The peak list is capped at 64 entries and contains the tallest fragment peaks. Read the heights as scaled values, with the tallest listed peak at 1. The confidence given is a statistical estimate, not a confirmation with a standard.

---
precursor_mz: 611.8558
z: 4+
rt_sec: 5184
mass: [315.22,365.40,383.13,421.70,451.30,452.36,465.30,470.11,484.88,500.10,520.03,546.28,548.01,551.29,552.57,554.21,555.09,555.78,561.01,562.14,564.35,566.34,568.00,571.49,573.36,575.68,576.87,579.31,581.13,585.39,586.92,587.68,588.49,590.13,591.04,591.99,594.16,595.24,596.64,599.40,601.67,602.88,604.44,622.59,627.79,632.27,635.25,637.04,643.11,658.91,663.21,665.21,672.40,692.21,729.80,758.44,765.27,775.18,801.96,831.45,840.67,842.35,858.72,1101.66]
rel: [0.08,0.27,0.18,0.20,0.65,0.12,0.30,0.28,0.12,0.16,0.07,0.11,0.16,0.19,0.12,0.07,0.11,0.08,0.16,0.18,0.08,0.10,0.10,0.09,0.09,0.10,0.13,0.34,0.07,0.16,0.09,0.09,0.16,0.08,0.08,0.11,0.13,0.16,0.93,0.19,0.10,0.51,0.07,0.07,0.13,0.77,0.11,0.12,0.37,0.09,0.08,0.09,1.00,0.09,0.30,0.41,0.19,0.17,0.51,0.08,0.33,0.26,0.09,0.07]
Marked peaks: 451.30 is y1, 579.31 is y2, 765.27 is y3, 588.49 is y7++, 672.40 is y9++, 729.80 is y10++, 758.44 is y11++, 801.96 is y12++, 858.72 is y13++, 632.27 is b3, 842.35 is b5, 1101.66 is b8, 551.29 is b8++, 635.25 is b10++, 840.67 is b14++, 604.44 is a3, 452.36 is y1 isotope
Best hit: [+304.2071]-LDVPISGDPAPTVIWQK[+304.2071] - very strong
Mods: a TMTpro tag on the N-terminus and a TMTpro tag on K17; Calculated mass: 2443.3972 Da; Mass error: -1.3 ppm; Organism: Homo sapiens; Measured neutral mass: 2443.394 Da; Order not fixed by the main ion series: L1-V3, P9-A10, P11-I14

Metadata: Organism(s): Homo sapiens. Peptides were produced with trypsin as the protease. Data were collected with CID fragmentation on Orbitrap Fusion Lumos. Low-resolution MS/MS; allow 0.5 m/z on fragment masses.